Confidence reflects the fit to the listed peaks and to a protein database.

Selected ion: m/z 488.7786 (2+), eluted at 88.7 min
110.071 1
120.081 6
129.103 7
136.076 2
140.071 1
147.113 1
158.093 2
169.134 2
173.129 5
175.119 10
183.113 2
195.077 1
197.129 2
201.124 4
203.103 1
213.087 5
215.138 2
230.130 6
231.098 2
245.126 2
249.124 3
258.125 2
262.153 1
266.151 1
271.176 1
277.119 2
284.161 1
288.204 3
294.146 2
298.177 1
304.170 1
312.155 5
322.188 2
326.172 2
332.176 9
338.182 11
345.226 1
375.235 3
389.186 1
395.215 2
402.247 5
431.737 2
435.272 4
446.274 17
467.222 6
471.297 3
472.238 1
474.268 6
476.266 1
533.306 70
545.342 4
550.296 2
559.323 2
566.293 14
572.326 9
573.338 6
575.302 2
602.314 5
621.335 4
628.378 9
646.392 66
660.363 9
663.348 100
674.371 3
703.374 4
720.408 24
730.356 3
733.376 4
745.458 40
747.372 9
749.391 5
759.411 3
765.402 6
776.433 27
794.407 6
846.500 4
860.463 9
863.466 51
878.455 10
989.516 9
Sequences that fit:
1. ISLPVEYR (confident, 99%)
Elemental formula: C45H73N11O13; Calculated mass: 975.5389 Da; Cleavages seen: 7 of 7; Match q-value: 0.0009; Observed mass: 975.543 Da
Peaks accounted for:
175.119	y1
338.182	y2
467.222	y3
566.293	y4
663.348	y5
332.176	y5++
776.433	y6
863.466	y7
201.124	b2
158.093	y1-NH3
759.411	y6-NH3
183.113	b2-H2O
173.129	a2
298.177	int(SLP)
326.172	int(PVE)
136.076	imm Y

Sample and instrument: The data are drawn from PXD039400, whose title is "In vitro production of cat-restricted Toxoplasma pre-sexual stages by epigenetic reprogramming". Species in the dataset: Homo sapiens and Toxoplasma gondii RH. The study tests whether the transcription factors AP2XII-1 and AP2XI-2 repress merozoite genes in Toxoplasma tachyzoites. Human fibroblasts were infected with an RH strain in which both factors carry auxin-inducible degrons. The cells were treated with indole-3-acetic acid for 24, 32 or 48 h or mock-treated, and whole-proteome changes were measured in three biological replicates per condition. The sample: strain: RH AP2XII-1 mAID / AP2XI-2 mAID; material: infected human foreskin fibroblast cells; genotype: AP2XII-1 and AP2XI-2 conditional double knockdown (auxin-inducible degron); treatment: indole-3-acetic acid (AP2 depletion); time: 48 h; medium: DMEM with 10% fetal bovine serum. The proteins underwent trypsin digestion. Note that the instrument was Q Exactive HF.